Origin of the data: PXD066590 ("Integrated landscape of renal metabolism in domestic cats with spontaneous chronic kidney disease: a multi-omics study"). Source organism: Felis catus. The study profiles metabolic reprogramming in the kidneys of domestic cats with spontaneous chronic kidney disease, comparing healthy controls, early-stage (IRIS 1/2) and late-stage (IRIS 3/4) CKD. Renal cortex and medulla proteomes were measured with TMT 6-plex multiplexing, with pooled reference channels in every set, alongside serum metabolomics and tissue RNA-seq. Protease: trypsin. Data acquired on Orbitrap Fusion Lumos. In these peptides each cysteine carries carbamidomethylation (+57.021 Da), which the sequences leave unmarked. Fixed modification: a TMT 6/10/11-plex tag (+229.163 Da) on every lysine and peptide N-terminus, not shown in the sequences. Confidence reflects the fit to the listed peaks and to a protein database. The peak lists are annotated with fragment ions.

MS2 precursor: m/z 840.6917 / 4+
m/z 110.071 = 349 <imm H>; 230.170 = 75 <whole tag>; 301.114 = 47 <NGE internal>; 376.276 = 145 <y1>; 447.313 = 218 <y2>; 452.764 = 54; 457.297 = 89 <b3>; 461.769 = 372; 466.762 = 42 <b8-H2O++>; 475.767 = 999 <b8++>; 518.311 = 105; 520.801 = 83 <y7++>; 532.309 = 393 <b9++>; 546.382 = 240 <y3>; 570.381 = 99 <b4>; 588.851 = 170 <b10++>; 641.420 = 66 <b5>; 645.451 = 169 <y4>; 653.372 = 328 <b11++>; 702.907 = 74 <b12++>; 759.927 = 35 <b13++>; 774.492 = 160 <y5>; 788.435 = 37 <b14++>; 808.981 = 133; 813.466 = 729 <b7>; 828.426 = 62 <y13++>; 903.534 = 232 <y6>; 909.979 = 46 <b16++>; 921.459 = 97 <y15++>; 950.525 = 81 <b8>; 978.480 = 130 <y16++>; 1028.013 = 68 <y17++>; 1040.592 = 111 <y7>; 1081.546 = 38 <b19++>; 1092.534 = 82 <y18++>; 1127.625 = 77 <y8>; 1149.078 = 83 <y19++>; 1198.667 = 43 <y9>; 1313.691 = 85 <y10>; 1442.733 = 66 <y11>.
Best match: AGVLAGDHLIEVNGENVEDASHEEVVAK (confident)
Formula: C139[13C]8H237N37[15N]2O50
Theoretical neutral mass: 3358.7411 Da
Precursor error: -1.0 ppm
Share of listed intensity explained: 90%
Bonds covered: 24 of 27
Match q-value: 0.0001
From protein: PDZ domain-containing protein (PDZK1, A0ABI7ZKX1)
Protein positions: 247-274
Neutral mass: 3358.738 Da